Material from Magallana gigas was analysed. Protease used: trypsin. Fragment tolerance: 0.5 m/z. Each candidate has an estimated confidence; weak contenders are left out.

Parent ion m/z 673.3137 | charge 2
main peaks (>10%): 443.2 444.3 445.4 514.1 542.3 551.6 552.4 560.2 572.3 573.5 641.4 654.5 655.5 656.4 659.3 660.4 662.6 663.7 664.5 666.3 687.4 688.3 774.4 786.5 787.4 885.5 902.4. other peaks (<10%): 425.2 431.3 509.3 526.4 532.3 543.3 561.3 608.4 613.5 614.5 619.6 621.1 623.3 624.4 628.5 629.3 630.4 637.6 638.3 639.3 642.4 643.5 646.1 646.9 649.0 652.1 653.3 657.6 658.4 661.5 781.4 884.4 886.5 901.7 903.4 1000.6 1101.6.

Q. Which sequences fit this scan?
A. EDTDVVDQPTAR
ID confidence: firm, 99%

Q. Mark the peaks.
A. y_7 786.5; y_6 687.4; y_4 444.3; prec-18^2 664.5; y_10^2 551.6; b_5 560.2; b_5-18 542.3; y_7 M+1 787.4; b_6-18 641.4; b_6 659.3; y_5 572.3; b_8 902.4; b_4-18 or y_8^2 443.2; y_6 M+1 688.3; y_8 885.5; b_6 M+1 660.4; y_5 M+1 573.5; y_4 M+1 445.4; b_7 774.4; b_8-18 884.4; b_5 M+1 561.3; b_6-18 M+1 642.4; b_8 M+1 903.4; b_5-18 M+1 543.3; y_9 1000.6; y_10 1101.6; y_8 M+1 886.5; a_5 532.3

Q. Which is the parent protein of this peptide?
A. Basigin (CGI_10013707, K1Q7U7), residues 686 to 697 (shared; other genes: 2).